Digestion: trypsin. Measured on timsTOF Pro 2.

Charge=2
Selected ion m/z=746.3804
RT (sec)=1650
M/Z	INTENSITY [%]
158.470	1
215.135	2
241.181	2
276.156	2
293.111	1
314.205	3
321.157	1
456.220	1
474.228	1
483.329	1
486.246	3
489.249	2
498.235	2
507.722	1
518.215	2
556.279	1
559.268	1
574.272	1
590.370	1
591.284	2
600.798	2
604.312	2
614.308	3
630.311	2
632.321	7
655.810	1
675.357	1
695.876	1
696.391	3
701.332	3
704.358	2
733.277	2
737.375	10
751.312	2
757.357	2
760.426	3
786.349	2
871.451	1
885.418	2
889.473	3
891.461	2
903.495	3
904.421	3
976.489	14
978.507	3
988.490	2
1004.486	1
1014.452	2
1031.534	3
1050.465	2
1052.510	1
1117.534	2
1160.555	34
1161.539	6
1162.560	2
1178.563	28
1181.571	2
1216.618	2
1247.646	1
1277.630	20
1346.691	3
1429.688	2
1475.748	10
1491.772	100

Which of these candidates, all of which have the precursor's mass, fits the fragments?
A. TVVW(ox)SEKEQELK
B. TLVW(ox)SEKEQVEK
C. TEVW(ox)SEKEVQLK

B, TLVW(ox)SEKEQVEK.

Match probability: 90%
Fragment annotation:
  215.135 b(2)
  276.156 y(2)
  314.205 b(3)
  486.246 b(8)-H2O++
  559.268 b(9)++
  614.308 y(5)-H2O
  630.311 y(10)-H2O++
  632.321 y(5)
  695.876 y(11)++
  737.375 p-H2O++
  760.426 y(6)
  871.451 y(7)-H2O
  889.473 y(7)
  976.489 y(8)
  1117.534 b(9)
  1160.555 y(9)-H2O
  1161.539 y(9)-NH3
  1178.563 y(9)
  1216.618 b(10)
  1277.630 y(10)